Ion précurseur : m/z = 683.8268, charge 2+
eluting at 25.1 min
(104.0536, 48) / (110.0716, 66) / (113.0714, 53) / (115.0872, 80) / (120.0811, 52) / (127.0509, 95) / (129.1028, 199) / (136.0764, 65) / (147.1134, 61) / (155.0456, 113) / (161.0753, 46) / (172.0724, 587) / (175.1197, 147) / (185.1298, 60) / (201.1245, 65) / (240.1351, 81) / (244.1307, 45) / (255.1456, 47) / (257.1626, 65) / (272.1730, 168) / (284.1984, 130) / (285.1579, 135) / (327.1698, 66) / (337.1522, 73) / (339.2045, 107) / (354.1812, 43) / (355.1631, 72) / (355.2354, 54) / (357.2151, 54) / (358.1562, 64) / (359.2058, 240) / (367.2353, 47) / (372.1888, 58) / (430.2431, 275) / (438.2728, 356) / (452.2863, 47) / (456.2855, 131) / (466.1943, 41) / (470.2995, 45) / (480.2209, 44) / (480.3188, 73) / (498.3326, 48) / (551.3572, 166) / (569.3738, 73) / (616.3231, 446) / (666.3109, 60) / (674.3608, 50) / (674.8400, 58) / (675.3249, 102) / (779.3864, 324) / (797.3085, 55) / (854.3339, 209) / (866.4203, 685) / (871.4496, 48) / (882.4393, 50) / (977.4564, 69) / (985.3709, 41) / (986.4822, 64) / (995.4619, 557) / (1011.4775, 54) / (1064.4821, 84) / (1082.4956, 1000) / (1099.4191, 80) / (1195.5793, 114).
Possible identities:
1. GNLSESYWASPR - 0.99
Modified residues: none; Molecular formula: C60H87N17O20; Calculated mass: 1365.6313 Da; Precursor error: +5.6 ppm; Matched intensity: 61%; Bonds covered: 10 of 11; Precursor neutral mass: 1365.639 Da
Peak assignments:
(104.0536, 48) none / (110.0716, 66) none / (113.0714, 53) none / (115.0872, 80) none / (120.0811, 52) none / (127.0509, 95) none / (129.1028, 199) none / (136.0764, 65) Imm-Y / (147.1134, 61) none / (155.0456, 113) b_2-NH3+ / (161.0753, 46) none / (172.0724, 587) b_2+ / (175.1197, 147) y_1+ / (185.1298, 60) none / (201.1245, 65) int LS / (240.1351, 81) none / (244.1307, 45) none / (255.1456, 47) y_2-NH3+ / (257.1626, 65) a_3+ / (272.1730, 168) y_2+ / (284.1984, 130) none / (285.1579, 135) b_3+ / (327.1698, 66) none / (337.1522, 73) none / (339.2045, 107) none / (354.1812, 43) b_4-H2O+ / (355.1631, 72) b_4-NH3+ / (355.2354, 54) none / (357.2151, 54) none / (358.1562, 64) none / (359.2058, 240) y_3+ / (367.2353, 47) none / (372.1888, 58) b_4+ / (430.2431, 275) y_4+ / (438.2728, 356) none / (452.2863, 47) none / (456.2855, 131) none / (466.1943, 41) none / (470.2995, 45) none / (480.2209, 44) none / (480.3188, 73) none / (498.3326, 48) none / (551.3572, 166) none / (569.3738, 73) none / (616.3231, 446) y_5+ / (666.3109, 60) none / (674.3608, 50) none / (674.8400, 58) none / (675.3249, 102) none / (779.3864, 324) y_6+ / (797.3085, 55) none / (854.3339, 209) none / (866.4203, 685) y_7+ / (871.4496, 48) none / (882.4393, 50) none / (977.4564, 69) y_8-H2O+ / (985.3709, 41) none / (986.4822, 64) none / (995.4619, 557) y_8+ / (1011.4775, 54) none / (1064.4821, 84) y_9-H2O+ / (1082.4956, 1000) y_9+ / (1099.4191, 80) none / (1195.5793, 114) y_10+.

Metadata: The study covers Nitratidesulfovibrio vulgaris str. Hildenborough and Methanococcus maripaludis S2. Digestion protease: trypsin. Mass spectrometer Orbitrap Exploris 480, fragmentation HCD.